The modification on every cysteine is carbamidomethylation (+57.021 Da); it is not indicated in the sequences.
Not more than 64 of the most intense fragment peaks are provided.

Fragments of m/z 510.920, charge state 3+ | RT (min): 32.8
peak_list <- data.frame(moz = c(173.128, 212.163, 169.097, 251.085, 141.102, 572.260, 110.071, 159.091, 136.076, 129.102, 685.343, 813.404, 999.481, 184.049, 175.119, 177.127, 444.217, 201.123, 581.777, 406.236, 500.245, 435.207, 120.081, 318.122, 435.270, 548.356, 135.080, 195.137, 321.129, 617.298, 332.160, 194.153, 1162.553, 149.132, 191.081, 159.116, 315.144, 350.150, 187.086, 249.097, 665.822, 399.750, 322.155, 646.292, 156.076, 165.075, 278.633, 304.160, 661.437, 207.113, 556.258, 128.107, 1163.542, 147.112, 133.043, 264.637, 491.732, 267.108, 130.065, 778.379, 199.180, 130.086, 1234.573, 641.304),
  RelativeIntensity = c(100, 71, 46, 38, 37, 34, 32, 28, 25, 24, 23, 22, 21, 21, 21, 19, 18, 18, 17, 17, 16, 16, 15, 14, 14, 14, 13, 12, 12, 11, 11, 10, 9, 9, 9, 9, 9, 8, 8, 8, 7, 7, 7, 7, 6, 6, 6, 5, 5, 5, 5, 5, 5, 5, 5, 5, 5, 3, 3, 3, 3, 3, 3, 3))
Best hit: TVPAYWQIHMER (0.99)
Mods: none; Calculated monoisotopic mass: 1529.7449 Da; Intensity explained: 54%; Bonds covered: 9 of 11; Protein match: Napsin-A (NAPSA, O96009); Location: 253-264; Neutral mass: 1529.738 Da; Order not fixed by the main ion series: T1-V2, H9-M10
Peak labels:
ion	m/z
immonium H	110.071
immonium Y	136.076
internal PA-CO	141.102
immonium W	159.091
internal PA	169.097
a_2	173.128
y_1	175.119
b_2	201.123
y_2	304.160
internal WQ	315.144
internal YW-CO	322.155
internal PAY	332.160
internal YW	350.150
y_10^3	444.217
y_7-NH3^2	491.732
y_7^2	500.245
y_4	572.260
y_8^2	581.777
y_9^2	617.298
y_10^2	665.822
y_5	685.343
y_6	813.404
y_7	999.481
y_8	1162.553

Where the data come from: The sample originates from Homo sapiens. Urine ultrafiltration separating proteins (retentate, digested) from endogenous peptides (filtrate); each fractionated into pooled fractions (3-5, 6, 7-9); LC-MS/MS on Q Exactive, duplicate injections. Sample details: material: urine; clinical group: healthy; extract: protein fraction (ultrafiltration retentate, digested); fraction: fraction 7-9; method: LC-MS/MS, Q Exactive. MS/MS fragmentation: HCD.